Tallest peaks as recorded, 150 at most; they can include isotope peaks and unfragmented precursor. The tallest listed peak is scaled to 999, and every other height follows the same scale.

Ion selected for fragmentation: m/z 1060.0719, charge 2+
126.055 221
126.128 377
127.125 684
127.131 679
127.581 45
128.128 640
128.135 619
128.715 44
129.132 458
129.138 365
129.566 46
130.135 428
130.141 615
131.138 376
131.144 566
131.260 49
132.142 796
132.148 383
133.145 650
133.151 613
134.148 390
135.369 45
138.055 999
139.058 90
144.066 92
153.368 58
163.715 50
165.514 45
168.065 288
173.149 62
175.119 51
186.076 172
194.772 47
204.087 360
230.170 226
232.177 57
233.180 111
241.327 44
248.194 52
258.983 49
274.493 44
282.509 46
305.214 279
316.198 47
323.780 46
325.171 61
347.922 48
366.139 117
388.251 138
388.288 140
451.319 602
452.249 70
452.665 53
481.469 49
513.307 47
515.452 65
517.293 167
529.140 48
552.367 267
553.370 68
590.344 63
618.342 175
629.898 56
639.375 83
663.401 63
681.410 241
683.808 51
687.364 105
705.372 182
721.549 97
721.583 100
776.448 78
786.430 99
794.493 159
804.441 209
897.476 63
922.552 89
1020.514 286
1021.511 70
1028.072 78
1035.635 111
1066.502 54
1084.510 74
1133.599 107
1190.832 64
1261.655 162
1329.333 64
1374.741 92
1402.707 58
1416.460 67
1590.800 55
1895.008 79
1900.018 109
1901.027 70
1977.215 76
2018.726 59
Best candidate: (tmtpro)-M(ox)ETSVSEIQIETK(tmtpro)
Estimated probability: 99%
Runners-up: none in contention
PTMs: a TMTpro tag on the N-terminus, oxidation on M1 and a TMTpro tag on K13 | Molecular formula: C78[13C]14H157N17[15N]4O32S | Calculated mass: 2118.1375 Da | Cleavages seen: 7 of 12 | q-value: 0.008 | Precursor neutral mass: 2118.129 Da
Fragment matches: 126.128 reporter ion, 127.125 reporter ion, 127.131 reporter ion, 128.128 reporter ion, 128.135 reporter ion, 129.132 reporter ion, 129.138 reporter ion, 130.135 reporter ion, 130.141 reporter ion, 131.138 reporter ion, 131.144 reporter ion, 132.142 reporter ion, 132.148 reporter ion, 133.145 reporter ion, 133.151 reporter ion, 134.148 reporter ion, 305.214 cleaved tag, 451.319 y1, 452.249 b1, 517.293 b2-CH4SO, 552.367 y2, 553.370 y2 isotope, 618.342 b3-CH4SO, 663.401 y3-H2O, 681.410 y3, 705.372 b4-CH4SO, 794.493 y4, 804.441 b5-CH4SO, 922.552 y5, 1020.514 b7-CH4SO, 1021.511 b7-CH4SO isotope, 1028.072 prec-CH4SO++, 1035.635 y6, 1066.502 b7-H2O, 1084.510 b7, 1133.599 b8-CH4SO, 1261.655 b9-CH4SO, 1374.741 b10-CH4SO

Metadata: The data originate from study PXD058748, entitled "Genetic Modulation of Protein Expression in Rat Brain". Biological source: Rattus norvegicus. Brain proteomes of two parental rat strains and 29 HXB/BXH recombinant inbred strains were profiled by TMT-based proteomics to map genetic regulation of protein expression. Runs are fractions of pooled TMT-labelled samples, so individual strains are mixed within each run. Sample details: material: whole brain. Peptides were produced with trypsin as the protease. Precursors were fragmented using HCD; instrument: Orbitrap Fusion.